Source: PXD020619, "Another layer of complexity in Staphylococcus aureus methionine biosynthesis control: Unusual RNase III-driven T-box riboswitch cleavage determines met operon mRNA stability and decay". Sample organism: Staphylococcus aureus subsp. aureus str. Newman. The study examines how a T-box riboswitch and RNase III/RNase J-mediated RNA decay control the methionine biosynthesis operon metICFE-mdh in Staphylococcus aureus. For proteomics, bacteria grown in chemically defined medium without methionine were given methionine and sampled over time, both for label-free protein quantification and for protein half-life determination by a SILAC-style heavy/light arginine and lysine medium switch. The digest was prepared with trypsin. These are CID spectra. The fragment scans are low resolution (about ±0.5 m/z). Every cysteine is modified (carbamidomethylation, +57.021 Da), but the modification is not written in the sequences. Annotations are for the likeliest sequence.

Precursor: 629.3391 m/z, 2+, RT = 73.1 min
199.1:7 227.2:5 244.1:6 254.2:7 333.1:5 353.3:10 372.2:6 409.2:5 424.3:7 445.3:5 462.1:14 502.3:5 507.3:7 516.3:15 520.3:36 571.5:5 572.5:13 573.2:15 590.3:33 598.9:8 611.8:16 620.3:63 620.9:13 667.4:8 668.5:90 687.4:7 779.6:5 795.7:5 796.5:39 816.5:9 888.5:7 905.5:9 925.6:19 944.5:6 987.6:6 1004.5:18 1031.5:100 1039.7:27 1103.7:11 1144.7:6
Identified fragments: y2 = 254.2, y3 = 353.3, y4 = 424.3, y5 = 571.5, y6 = 668.5, y7 = 796.5, y8 = 925.6, y9 = 1039.7, y9++ = 520.3, b3 = 333.1, b4 = 462.1, b5 = 590.3, b6 = 687.4, b8 = 905.5, b9 = 1004.5, b10 = 1103.7, y7-NH3 = 779.6, b4-NH3 = 445.3, b5-NH3 = 573.2, b7-H2O = 816.5, b8-NH3 = 888.5, b9-NH3 = 987.6, parent-H2O++ = 620.3
Best match: AFNEQPFAVVK[Label:13C(6)15N(2)]
Conf.: high, 99%
Elemental formula: C53[13C]6H88N12[15N]2O16 | Precursor error: -0.7 ppm | Cleavages seen: 9 of 10 | Precursor neutral mass: 1256.664 Da | Order taken from the database: A1-F2